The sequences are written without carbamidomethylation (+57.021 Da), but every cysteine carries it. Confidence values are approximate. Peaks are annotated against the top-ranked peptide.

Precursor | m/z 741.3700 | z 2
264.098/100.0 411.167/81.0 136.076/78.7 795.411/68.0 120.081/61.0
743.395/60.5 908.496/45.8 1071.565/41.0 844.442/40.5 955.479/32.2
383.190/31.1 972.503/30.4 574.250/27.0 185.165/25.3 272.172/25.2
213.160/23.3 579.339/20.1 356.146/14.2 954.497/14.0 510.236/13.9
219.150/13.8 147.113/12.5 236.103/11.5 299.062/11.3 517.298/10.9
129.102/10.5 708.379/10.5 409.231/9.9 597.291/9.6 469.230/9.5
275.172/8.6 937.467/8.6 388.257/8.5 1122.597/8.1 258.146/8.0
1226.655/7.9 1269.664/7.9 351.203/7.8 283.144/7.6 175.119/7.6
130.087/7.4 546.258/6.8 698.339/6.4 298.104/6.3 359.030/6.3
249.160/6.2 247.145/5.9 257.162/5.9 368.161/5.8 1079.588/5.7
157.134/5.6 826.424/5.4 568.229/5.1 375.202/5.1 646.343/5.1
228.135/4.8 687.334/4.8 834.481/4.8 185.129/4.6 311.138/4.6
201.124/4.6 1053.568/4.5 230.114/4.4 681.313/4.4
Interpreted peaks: 147.113 = y1 +K, 275.172 = y2 +Q, 388.257 = y3 +L, 517.298 = y4 +E, 646.343 = y5 +E, 743.395 = y6 +P, 844.442 = y7 +T, 972.503 = y8 +Q, 1071.565 = y9 +V, 264.098 = b2 +(carb)-GY, 411.167 = b3 +F, 510.236 = b4 +V, 129.102 = y1-H2O, 130.087 = y1-NH3, 257.162 = y2-H2O, 258.146 = y2-NH3, 826.424 = y7-H2O, 954.497 = y8-H2O, 955.479 = y8-NH3, 1053.568 = y9-H2O, 236.103 = a2, 219.150 = FV-CO internal, 228.135 = VQ internal, 230.114 = QT internal, 247.145 = FV internal, 283.144 = YF-CO internal, 311.138 = YF internal, 356.146 = PEE internal, 375.202 = FVQ internal, 469.230 = PEEL internal, 597.291 = PEELQ internal, 120.081 = immonium F, 136.076 = immonium Y
Shortlist:
1) (carb)-GYFVQTPEELQK (0.99)
Modified residues: carbamylation on the N-terminus
Formula: C67H100N16O22
Precursor neutral mass: 1480.725 Da

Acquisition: Material from Homo sapiens was analysed. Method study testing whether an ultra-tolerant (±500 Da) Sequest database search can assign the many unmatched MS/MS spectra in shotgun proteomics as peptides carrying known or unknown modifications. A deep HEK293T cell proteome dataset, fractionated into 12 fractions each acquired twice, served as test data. Proteins were proteolysed with trypsin. The fragments were produced by HCD.